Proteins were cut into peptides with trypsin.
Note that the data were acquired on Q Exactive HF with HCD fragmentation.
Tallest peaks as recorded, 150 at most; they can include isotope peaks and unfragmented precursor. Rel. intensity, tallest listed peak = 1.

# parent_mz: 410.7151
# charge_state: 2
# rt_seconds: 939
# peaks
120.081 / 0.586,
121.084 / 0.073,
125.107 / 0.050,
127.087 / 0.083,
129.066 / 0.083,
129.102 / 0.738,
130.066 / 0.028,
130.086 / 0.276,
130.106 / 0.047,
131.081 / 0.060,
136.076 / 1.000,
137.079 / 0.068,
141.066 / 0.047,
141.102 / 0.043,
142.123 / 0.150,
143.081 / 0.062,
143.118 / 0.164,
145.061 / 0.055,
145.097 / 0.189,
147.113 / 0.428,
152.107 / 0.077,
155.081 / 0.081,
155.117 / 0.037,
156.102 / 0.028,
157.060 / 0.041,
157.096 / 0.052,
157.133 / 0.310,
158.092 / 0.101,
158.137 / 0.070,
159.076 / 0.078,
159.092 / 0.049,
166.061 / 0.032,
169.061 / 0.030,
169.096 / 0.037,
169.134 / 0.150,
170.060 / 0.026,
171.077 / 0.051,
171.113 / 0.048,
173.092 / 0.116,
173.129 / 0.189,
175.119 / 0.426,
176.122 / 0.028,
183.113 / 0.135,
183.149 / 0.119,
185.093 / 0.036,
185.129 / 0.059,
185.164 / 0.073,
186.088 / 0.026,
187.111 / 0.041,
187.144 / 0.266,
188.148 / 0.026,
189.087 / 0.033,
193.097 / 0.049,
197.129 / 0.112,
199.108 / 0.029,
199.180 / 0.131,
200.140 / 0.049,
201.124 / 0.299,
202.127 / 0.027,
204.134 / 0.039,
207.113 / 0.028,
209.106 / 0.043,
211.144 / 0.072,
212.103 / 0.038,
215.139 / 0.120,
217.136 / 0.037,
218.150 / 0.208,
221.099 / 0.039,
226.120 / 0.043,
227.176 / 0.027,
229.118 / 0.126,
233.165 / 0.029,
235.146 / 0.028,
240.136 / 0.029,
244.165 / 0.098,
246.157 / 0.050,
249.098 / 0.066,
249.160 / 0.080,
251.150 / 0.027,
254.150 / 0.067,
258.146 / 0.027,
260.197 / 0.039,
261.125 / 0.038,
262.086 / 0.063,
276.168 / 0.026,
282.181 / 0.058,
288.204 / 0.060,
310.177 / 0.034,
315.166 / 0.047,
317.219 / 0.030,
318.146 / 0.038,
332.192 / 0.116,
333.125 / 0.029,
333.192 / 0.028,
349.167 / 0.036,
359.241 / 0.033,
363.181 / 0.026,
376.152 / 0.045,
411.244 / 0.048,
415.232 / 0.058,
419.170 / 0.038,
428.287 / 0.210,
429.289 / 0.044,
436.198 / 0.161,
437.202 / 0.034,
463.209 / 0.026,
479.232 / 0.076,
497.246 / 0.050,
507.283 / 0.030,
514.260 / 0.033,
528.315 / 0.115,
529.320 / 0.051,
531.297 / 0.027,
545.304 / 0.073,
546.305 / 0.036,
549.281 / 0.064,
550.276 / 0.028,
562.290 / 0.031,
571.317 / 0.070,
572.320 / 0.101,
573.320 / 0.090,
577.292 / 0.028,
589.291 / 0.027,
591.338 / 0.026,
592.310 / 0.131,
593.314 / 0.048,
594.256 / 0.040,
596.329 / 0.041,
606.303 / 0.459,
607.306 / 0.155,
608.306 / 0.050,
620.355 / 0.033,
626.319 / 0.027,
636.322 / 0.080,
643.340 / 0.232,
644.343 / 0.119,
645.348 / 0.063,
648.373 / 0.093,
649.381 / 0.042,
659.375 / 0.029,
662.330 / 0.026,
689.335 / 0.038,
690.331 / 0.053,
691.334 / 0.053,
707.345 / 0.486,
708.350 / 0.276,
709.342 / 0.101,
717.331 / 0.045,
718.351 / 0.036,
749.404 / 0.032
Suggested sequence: IDLM(ox)NAK - 0.99
Molecular formula: C34H61N9O12S
Matched intensity: 29%
Precursor neutral mass: 819.416 Da
Order not shown by the fragments: none
What each peak is:
147.113,y1+
218.150,y2+
332.192,y3+
479.232,y4+
592.310,y5+
707.345,y6+
229.118,b2+
129.102,y1-H2O+
130.086,y1-NH3+
200.140,y2-H2O+
315.166,y3-NH3+
415.232,y4-CH4SO+
528.315,y5-CH4SO+
643.340,y6-CH4SO+
689.335,y6-H2O+
201.124,a2+
130.106,y1-H2O+ M+1
202.127,a2+ M+1
333.192,y3+ M+1
529.320,y5-CH4SO+ M+1
593.314,y5+ M+1
644.343,y6-CH4SO+ M+1
645.348,y6-CH4SO+ M+2
708.350,y6+ M+1